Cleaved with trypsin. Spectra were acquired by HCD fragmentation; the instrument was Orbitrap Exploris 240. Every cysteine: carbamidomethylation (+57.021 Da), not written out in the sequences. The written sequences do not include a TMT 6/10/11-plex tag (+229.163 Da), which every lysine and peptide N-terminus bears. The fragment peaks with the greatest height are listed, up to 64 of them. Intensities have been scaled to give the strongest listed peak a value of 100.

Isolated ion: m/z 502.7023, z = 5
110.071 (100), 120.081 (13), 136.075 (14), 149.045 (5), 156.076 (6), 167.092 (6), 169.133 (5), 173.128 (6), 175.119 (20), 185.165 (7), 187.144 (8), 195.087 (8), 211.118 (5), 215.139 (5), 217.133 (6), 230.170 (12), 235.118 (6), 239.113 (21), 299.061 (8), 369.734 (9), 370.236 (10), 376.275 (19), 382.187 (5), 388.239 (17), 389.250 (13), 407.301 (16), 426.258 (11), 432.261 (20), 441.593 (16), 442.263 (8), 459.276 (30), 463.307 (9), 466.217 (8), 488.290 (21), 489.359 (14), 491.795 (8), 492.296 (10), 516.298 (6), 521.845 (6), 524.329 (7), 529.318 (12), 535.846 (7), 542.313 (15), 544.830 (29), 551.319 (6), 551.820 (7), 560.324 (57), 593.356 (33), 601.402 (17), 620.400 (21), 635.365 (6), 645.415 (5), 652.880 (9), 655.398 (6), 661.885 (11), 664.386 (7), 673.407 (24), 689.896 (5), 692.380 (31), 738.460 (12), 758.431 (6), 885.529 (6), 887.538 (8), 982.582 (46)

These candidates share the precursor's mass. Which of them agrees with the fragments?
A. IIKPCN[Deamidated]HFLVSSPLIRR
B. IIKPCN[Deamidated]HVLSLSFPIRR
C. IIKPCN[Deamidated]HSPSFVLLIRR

Pick B, IIKPCN[Deamidated]HVLSLSFPIRR. Totals of matched b and y ions: 7 for A, 9 for B and 7 for C.

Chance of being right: 0.98
Annotated peaks:
- 110.07: imm. H
- 593.36: b6^2+
- 544.83: y9^2+
- 488.29: y8^2+
- 175.12: y1
- 407.30: b3^2+
- 441.59: b7^3+
- 120.08: imm. F
- 230.17: whole tag
- 661.89: b7^2+
- 652.88: b7-H2O^2+
- 442.26: y11^3+
- 524.33: y4-NH3
- 535.85: b5^2+
- 758.43: y6-NH3